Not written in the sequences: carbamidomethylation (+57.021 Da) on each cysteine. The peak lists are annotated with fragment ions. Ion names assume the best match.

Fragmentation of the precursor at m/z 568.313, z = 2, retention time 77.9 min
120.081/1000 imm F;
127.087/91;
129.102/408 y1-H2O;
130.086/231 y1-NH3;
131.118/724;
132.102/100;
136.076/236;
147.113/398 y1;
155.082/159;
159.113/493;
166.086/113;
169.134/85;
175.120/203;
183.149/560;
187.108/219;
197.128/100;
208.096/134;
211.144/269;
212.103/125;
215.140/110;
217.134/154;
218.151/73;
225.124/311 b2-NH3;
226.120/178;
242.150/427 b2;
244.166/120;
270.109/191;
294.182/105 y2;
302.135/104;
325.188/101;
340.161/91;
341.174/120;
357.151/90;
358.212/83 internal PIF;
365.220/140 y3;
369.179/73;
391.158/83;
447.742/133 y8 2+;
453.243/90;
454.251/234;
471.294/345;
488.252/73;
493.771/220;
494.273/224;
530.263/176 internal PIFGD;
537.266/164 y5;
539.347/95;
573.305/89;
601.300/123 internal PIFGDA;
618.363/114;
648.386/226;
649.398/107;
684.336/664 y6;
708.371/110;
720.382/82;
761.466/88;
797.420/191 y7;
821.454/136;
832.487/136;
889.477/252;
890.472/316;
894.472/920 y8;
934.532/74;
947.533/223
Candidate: LQPIFGDAFK [0.99]
Formula: C55H82N12O14
Source protein: DUF1761-domain-containing protein (SEUCBS140593_000476, A0ABP0AQ60)
Location: 29-38
Precursor neutral mass: 1134.611 Da

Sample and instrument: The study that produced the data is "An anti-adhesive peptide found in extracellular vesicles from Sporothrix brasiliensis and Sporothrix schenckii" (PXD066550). This one is from Sporothrix sp. Digestion of the proteins employed trypsin. Spectra were acquired by HCD fragmentation; the instrument was Orbitrap Exploris 480.